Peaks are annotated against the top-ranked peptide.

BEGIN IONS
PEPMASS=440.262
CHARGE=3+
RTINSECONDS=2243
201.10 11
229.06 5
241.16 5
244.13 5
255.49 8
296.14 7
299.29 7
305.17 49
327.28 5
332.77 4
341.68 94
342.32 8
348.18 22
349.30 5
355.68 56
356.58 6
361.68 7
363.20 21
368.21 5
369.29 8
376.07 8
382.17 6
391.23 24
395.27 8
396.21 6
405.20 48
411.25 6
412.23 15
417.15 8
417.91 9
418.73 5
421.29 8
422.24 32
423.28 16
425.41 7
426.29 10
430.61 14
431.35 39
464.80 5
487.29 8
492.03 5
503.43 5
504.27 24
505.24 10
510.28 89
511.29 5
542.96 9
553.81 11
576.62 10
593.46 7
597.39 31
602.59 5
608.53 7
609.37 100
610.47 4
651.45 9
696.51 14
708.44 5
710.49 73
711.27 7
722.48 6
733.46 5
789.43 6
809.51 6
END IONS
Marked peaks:
ion	m/z
y2-H2O+	244.13
b5++	299.29
y5++	305.17
b6++	355.68
y3+	363.20
b3+	369.29
b7++	405.20
y4+	510.28
y4+ M+1	511.29
y9++	553.81
b5+	597.39
y5+	609.37
y5+ M+1	610.47
b6+	710.49
y6+	722.48
b7+	809.51
Candidates, best first:
1. LVRDLIVFTDK (99%)
Explained intensity: 48%
Cleavages seen: 6 of 10
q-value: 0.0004
Source protein: Uncharacterized protein YjqA (yjqA, O34593)
Protein's organism: Bacillus subtilis
Precursor neutral mass: 1317.764 Da
Order not shown by the fragments: L1-V2, D4-L5, T9-K11

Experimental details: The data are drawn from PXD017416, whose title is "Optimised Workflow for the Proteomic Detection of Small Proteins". Species: Bacillus subtilis subsp. subtilis str. 168. The sample: strain: 168 trp+; material: cells (intracellular proteins); extract: Lys-C digest; method: LTQ Orbitrap Elite, CID. Ion dissociation was performed by CID. MS2 resolution: low (0.5 m/z tolerance).